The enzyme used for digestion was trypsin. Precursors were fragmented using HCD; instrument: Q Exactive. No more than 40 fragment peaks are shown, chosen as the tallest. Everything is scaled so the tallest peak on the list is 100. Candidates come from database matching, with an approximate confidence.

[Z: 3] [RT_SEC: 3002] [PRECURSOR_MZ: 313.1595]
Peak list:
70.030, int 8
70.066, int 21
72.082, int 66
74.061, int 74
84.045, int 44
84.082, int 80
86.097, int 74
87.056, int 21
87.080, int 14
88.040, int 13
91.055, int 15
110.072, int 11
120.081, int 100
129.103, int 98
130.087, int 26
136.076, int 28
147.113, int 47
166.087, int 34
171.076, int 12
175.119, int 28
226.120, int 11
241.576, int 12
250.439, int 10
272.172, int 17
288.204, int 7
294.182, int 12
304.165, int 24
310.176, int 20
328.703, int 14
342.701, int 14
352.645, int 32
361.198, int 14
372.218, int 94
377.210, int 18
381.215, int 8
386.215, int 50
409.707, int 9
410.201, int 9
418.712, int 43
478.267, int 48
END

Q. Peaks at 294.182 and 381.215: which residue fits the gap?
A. Observed 87.033, residue mass 87.032, matched to serine (S).

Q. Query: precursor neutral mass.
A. 936.457 Da, obtained as 3 × (m/z − 1.00728).

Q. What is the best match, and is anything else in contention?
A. TDDKPSFK
Est. probability: 99%

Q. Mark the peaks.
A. 120.081 imm. F, 129.103 y1-H2O, 84.082 imm. K-NH3, 74.061 y1 2+, 478.267 y4, 147.113 y1, 418.712 y7 2+, 130.087 y1-NH3, 70.066 imm. P, 361.198 y6 2+, 88.040 imm. D, 294.182 y2, 410.201 y7-NH3 2+, 409.707 y7-H2O 2+, 381.215 y3

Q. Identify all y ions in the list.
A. y1, y2, y3, y4, y6 and y7.

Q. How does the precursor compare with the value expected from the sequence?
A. Calculated m/z 313.1590 implies an error of +1.5 ppm.

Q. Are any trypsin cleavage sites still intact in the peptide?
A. No missed sites.

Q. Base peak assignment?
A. The peak at m/z 120.081 is the ion imm. F, which here means the immonium ion of phenylalanine.